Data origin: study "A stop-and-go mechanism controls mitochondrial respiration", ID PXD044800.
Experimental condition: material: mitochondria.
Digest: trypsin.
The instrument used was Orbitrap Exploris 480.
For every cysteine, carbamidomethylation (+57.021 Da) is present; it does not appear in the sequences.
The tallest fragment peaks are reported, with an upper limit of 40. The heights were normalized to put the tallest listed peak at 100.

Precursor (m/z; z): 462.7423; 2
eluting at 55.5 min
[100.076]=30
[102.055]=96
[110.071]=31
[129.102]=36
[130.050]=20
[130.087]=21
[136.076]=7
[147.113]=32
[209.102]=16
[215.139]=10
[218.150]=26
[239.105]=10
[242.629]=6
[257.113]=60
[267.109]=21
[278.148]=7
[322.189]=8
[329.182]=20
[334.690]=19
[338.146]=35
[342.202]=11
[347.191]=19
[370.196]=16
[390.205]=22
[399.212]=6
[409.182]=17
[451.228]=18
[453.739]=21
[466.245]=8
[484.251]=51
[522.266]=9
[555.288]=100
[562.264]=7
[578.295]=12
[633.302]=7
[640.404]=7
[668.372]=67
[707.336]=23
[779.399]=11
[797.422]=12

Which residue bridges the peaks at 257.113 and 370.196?
A residue mass of 113.084, that of leucine or isoleucine (L/I), matches the observed gap of 113.083.

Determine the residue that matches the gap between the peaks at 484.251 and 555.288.
The match is alanine (A): gap 71.037, residue mass 71.037.

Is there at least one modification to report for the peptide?
Yes. Modification(s): formylation on the N-terminus.

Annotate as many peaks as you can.
mz,ion
555.288,y(5)
102.055,imm(E)
668.372,y(6)
257.113,b(2)
484.251,y(4)
129.102,y(1)-H2O
338.146,int(AHE)
147.113,y(1)
110.071,imm(H)
100.076,a(1)
218.150,y(2)
707.336,b(6)
390.205,y(7)-H2O++
130.087,y(1)-NH3
453.739,prec-H2O++
267.109,int(HE)
329.182,y(3)-H2O
347.191,y(3)
334.690,y(6)++
451.228,int(ELAH)
409.182,int(AHEA)
209.102,int(AH)
370.196,b(3)
578.295,b(5)
797.422,y(7)
779.399,y(7)-H2O
342.202,a(3)
239.105,b(2)-H2O
466.245,y(4)-H2O
322.189,int(LAH)
278.148,y(5)++
242.629,y(4)++
399.212,y(7)++

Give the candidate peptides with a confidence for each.
(fo)-VELAHEAK - fairly confident, 90%

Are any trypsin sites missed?
It has none.

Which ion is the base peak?
The m/z 555.288 peak is y(5), meaning the last 5 residues (AHEAK), charge 1+.

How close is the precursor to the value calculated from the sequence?
m/z calculated: 462.7429. Resulting error: -1.3 ppm.